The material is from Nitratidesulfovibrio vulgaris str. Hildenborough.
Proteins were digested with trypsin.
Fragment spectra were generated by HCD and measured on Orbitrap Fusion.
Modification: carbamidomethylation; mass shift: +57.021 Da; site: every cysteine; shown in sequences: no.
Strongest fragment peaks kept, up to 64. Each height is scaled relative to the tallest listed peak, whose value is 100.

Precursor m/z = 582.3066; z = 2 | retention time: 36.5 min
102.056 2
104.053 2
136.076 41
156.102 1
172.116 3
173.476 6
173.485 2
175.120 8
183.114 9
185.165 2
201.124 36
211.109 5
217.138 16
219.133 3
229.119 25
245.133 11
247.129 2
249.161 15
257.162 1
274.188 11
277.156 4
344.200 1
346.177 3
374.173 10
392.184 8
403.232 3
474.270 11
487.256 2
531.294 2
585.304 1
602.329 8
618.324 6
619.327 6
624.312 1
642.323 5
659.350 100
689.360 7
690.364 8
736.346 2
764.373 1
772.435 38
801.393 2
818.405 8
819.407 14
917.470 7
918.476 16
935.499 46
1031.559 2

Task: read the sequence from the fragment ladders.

Precursor record: m/z 582.3066 | charge 2+ | neutral mass 1162.599 Da.

From a start of water plus a proton (19.018), the y ions read from the C-terminal end:
y1 175.120: +156.102 = R
y2 274.188: +99.068 = V
y3 403.232: +129.044 = E
y4 474.270: +71.038 = A
y5 602.329: +128.059 = Q
y6 659.350: +57.021 = G
y7 772.435: +113.085 = L/I
y8 935.499: +163.064 = Y
The last y ion falls 228.11 short of MH+, which corresponds to tentatively D + L/I, or E + V, or M + P, order unknown

From a start of one proton (1.007), the b ions read from the N-terminal end:
b2 229.119: +228.112 = tentatively D + L/I, or E + V, or M + P, order unknown
b3 392.184: +163.065 = Y

Combined: [gap 228.112]YLGQAEVR. These steps give only the mass of each gap. Leu and Ile weigh the same, so both are written L.

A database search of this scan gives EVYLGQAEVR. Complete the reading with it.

EV weighs 228.111, for the gap of 228.112.
Calculated mass 1162.598 Da; observed 1162.599 Da.

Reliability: 99%
Ion assignments:
659.350 y6
935.499 y8
136.076 imm. Y
772.435 y7
201.124 a2
229.119 b2
918.476 y8-NH3
249.161 int YL-CO
474.270 y4
274.188 y2
374.173 b3-H2O
602.329 y5
175.120 y1
392.184 b3
642.323 y6-NH3
211.109 b2-H2O
277.156 int YL
403.232 y3
102.056 a1
487.256 b4-H2O
585.304 y5-NH3
257.162 y2-NH3
Probably co-isolated: MLVEASGEVAR [z=2] - b2 245.133, b3 344.200, y5 531.294, y6 618.324, y7 689.360, y8 818.405, y9 917.470